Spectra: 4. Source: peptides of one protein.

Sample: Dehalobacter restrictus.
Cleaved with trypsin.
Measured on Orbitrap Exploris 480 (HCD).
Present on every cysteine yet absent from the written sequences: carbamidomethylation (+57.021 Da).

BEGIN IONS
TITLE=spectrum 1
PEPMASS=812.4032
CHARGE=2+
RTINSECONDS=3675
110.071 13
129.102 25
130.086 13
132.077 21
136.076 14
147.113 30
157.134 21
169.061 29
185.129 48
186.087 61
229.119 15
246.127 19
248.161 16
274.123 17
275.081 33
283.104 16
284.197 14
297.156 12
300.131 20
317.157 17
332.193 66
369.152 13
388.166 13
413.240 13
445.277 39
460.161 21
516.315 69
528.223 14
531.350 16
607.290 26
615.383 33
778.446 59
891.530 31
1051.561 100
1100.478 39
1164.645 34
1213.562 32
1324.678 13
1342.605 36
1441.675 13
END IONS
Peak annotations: 147.113 y1 +K | 332.193 y3 +GQ | 445.277 y4 +I | 516.315 y5 +A | 615.383 y6 +V | 778.446 y7 +Y | 891.530 y8 +I | 1051.561 y9 +C | 1164.645 y10 +I | 1324.678 y11 +C | 186.087 b2 +GQ | 300.131 b3 +N | 460.161 b4 +C | 129.102 y1-H2O | 130.086 y1-NH3 | 169.061 b2-NH3 | 283.104 b3-NH3 | 157.134 int. AI-CO | 185.129 int. AI | 246.127 int. CI-CO | 274.123 int. CI | 275.081 int. NC | 284.197 int. VAI | 388.166 int. NCI | 136.076 Imm-Y
Best match: GQNCICIYVAIGQK
Probability: 99%

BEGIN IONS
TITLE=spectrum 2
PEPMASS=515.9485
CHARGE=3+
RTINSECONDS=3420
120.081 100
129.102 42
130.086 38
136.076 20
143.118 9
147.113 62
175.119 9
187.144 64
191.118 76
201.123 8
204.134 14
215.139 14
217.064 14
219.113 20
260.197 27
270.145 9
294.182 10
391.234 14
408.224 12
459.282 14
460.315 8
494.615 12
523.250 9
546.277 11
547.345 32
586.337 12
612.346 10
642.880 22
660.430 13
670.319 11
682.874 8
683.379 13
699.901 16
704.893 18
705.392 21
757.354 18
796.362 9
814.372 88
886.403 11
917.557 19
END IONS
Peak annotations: 147.113 y1 +K | 260.197 y2 +I | 187.144 y3++ +I | 460.315 y4 +S | 547.345 y5 +S | 660.430 y6 +I | 586.337 y10++ | 642.880 y11++ +L | 699.901 y12++ +N | 886.403 b7 | 129.102 y1-H2O | 130.086 y1-NH3 | 494.615 prec-CH4SO+++
Best match: M[+15.9949]NLRPEEISSIIK
Probability: 99%

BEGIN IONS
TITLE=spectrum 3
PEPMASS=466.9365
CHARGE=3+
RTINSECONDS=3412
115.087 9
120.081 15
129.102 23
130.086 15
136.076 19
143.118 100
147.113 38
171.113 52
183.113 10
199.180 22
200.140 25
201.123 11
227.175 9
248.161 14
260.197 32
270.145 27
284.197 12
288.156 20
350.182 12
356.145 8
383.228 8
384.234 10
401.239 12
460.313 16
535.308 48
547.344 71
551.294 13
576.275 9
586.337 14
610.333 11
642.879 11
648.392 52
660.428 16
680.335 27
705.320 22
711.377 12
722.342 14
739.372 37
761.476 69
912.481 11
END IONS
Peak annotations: 147.113 y1 +K | 260.197 y2 +I | 460.313 y4 +SI | 547.344 y5 +S | 660.428 y6 +I | 586.337 y10++ | 642.879 y11++ +L | 384.234 b3 +NLR | 610.333 b5 +PE | 739.372 b6 +E | 129.102 y1-H2O | 130.086 y1-NH3 | 722.342 b6-NH3 | 200.140 a2 | 711.377 a6 | 270.145 int. ISS-H2O | 288.156 int. ISS | 356.145 int. PEE | 401.239 int. ISSI
Best match: NLRPEEISSIIK
Probability: 99%

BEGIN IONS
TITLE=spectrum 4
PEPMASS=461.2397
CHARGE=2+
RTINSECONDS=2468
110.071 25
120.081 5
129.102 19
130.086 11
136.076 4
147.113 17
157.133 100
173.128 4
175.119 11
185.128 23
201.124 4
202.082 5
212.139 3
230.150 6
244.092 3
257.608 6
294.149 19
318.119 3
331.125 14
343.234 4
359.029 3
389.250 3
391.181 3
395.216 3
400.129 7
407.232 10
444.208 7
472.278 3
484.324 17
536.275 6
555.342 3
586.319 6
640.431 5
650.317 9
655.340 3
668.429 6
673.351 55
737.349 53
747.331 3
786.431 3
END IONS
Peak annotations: 147.113 y1 +K | 294.149 y2 +M[+15.9949] | 407.232 y3 +L | 536.275 y4 +E | 650.317 y5 +N | 737.349 y6 +S | 185.128 b2 +AL | 129.102 y1-H2O | 130.086 y1-NH3 | 230.150 y2-CH4SO | 343.234 y3-CH4SO | 472.278 y4-CH4SO | 586.319 y5-CH4SO | 673.351 y6-CH4SO | 786.431 y7-CH4SO | 157.133 a2 | 173.128 int. LS-CO | 201.124 int. LS | 202.082 int. SN | 244.092 int. NE | 331.125 int. SNE | 444.208 int. LSNE
Best match: ALSNELM[+15.9949]K
Probability: 99%

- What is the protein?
  ATP synthase subunit alpha (atpA, A0A857DK31).

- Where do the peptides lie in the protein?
  MNLRPEEISSIIK (1-13), NLRPEEISSIIK (2-13), GQNCICIYVAIGQK (188-201), ALSNELMK (478-485).

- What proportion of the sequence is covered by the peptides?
  They cover 35 of 500 residues (7%).